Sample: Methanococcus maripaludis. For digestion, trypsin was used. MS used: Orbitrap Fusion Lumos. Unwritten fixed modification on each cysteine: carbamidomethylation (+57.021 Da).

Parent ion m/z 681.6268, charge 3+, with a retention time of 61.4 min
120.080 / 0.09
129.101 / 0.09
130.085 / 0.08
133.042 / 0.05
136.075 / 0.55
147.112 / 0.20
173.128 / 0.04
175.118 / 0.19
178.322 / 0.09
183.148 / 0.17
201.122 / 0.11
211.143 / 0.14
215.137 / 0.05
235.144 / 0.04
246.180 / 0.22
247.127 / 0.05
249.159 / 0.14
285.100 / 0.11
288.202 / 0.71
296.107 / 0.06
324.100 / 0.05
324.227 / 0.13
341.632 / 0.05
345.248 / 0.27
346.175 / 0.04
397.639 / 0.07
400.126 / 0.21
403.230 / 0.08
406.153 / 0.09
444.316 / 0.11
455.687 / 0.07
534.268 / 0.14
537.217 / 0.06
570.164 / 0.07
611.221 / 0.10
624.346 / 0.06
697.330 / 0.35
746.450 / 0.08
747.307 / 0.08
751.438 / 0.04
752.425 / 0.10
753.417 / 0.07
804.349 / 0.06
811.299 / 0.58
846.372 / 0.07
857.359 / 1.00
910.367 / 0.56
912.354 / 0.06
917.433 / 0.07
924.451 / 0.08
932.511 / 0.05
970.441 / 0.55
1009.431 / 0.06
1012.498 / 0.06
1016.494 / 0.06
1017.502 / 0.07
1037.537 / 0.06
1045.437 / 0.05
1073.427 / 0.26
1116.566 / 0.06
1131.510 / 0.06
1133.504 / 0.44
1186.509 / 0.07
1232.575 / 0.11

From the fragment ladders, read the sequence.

The uncharged mass of the precursor at m/z 681.6268 (3+) is 2041.859 Da.

y fragments, read from the C-terminus, starting with one water and one proton (19.018):
y1 175.118: +156.100 = R
y2 288.202: +113.084 = L/I
y3 403.230: +115.028 = D
y4 534.268: +131.038 = M
y5 697.330: +163.062 = Y
y6 857.359: +160.029 = C(+57.02)
y7 970.441: +113.082 = L/I
y8 1133.504: +163.063 = Y
y9 1232.575: +99.071 = V
Subtracting the last y ion from MH+: 810.29 = an unresolved gap

b ladder from the N-terminus, baseline proton = 1.007:
b2 285.100: +284.093 = maybe H + M(+15.99); order not shown
b3 400.126: +115.026 = D
b5 611.221: +211.095 = maybe N + P; order not shown
b7 811.299: +200.078 = maybe A + E; order not shown
b8 910.367: +99.068 = V
b9 1073.427: +163.060 = Y
b10 1186.509: +113.082 = L/I

That gives [284.093 Da]D[211.095 Da][200.078 Da]VYLCYMDLR; these steps do not settle the rest. I and L are not distinguished.

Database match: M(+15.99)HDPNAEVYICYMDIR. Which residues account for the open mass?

284.093 Da is M(+15.99)H, whose residues add up to 284.094.
211.095 Da is PN, whose residues add up to 211.096.
200.078 Da is AE, whose residues add up to 200.080.
The whole peptide comes to 2041.870 Da, against 2041.859 measured.

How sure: 99%
Marked peaks: 133.042 (imm C(cam)), 136.075 (imm Y), 175.118 (y1), 285.100 (b2), 288.202 (y2), 296.107 (int. CY-CO), 324.100 (int. CY), 341.632 (b6²⁺), 397.639 (b7-NH3²⁺), 400.126 (b3), 403.230 (y3), 406.153 (b7²⁺), 455.687 (b8²⁺), 534.268 (y4), 537.217 (b9²⁺), 570.164 (int. CYMD), 611.221 (b5), 697.330 (y5), 811.299 (b7), 846.372 (b8-CH4SO), 857.359 (y6), 910.367 (b8), 970.441 (y7), 1009.431 (b9-CH4SO), 1045.437 (a9), 1073.427 (b9), 1133.504 (y8), 1186.509 (b10), 1232.575 (y9)